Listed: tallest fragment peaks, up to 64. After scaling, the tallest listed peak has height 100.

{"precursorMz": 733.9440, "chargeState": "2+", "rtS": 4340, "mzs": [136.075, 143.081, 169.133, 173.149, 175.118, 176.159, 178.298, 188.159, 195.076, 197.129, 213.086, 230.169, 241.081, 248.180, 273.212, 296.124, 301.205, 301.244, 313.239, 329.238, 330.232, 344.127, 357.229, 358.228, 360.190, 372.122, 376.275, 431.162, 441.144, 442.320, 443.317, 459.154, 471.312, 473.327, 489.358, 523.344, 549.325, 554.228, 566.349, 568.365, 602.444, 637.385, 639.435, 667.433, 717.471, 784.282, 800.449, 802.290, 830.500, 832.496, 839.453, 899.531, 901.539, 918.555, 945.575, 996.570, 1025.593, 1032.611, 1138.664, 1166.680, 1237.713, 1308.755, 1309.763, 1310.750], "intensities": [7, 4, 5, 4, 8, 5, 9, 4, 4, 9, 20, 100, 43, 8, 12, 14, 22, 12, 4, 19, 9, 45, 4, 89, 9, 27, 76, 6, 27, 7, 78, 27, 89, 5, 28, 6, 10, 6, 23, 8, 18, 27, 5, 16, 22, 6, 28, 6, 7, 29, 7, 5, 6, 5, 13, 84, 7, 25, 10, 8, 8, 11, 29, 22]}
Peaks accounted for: y1 +K[TMT6plex] = 376.275; y2 +W[Trp->Kynurenin] = 566.349; y3 +A = 637.385; y4 +Y = 800.449; y6 +PV = 996.570; y8 +GI = 1166.680; b1 +[TMT6plex]-A = 301.205; b2 +G = 358.228; b3 +I = 471.312; b4 +P = 568.365; b5 +V = 667.433; b6 +Y = 830.500; b7 +A = 901.539; y2-NH3 = 549.325; a1 = 273.212; a2 = 330.232; a3 = 443.317; a5 = 639.435; internal PV-CO = 169.133; internal PV = 197.129; internal PVY = 360.190; Imm-Y = 136.075; intact tag = 230.169
Top hit: [TMT6plex]-AGIPVYAW[Trp->Kynurenin]K[TMT6plex] (90%)
Mods: a TMT 6/10/11-plex tag on the N-terminus, oxidation to kynurenine on W8 and a TMT 6/10/11-plex tag on K9
Monoisotopic mass: 1465.8699 Da
Error: +2.4 ppm
Cleavages seen: 8 of 8
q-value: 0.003
Protein match: Adenosylhomocysteinase (AHCY, P23526)
Species: Homo sapiens
Neutral mass: 1465.873 Da
Residues the ladder does not order: none

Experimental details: The study's record names Homo sapiens and Mus musculus. Recorded for this sample: method: TMT isobaric labelling, high pH reversed-phase fractionation, nanoLC-MS/MS DDA; fraction: fraction 7. Digestion protease: trypsin. Fragmentation used: HCD.